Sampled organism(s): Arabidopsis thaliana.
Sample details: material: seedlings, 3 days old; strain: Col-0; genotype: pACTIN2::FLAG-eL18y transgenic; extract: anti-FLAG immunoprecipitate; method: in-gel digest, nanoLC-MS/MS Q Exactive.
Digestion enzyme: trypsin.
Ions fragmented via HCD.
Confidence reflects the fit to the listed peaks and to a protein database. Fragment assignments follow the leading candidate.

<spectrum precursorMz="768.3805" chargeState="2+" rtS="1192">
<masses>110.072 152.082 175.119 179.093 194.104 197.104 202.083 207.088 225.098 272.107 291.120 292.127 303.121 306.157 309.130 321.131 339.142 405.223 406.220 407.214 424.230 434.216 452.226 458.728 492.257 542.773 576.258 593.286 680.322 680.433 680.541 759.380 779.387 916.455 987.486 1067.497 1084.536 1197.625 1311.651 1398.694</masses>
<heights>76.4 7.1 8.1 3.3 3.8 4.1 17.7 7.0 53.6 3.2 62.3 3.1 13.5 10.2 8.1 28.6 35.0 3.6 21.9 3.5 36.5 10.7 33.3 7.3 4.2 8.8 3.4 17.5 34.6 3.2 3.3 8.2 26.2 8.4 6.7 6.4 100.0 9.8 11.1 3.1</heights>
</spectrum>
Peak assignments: [(175.119, "y1+ +R"), (593.286, "y4+ +PC(+71.04)F"), (680.322, "y5+ +S"), (779.387, "y6+ +V"), (916.455, "y7+ +H"), (458.728, "y7++"), (987.486, "y8+ +A"), (1084.536, "y9+ +P"), (542.773, "y9++"), (1197.625, "y10+ +I"), (1311.651, "y11+ +N"), (1398.694, "y12+ +S"), (225.098, "b2+ +HS"), (339.142, "b3+ +N"), (452.226, "b4+ +I"), (576.258, "y4-NH3+"), (207.088, "b2-H2O+"), (321.131, "b3-H2O+"), (434.216, "b4-H2O+"), (197.104, "a2+"), (424.230, "a4+"), (759.380, "parent-H2O++"), (202.083, "int SN"), (272.107, "int PC(+71.04)"), (306.157, "int PAH"), (405.223, "int PAHV"), (492.257, "int PAHVS"), (110.072, "immonium H")]
Rank 1: HSNIPAHVSPC(+71.04)FR
Confidence: 0.70
Close rivals: none of these (0.30)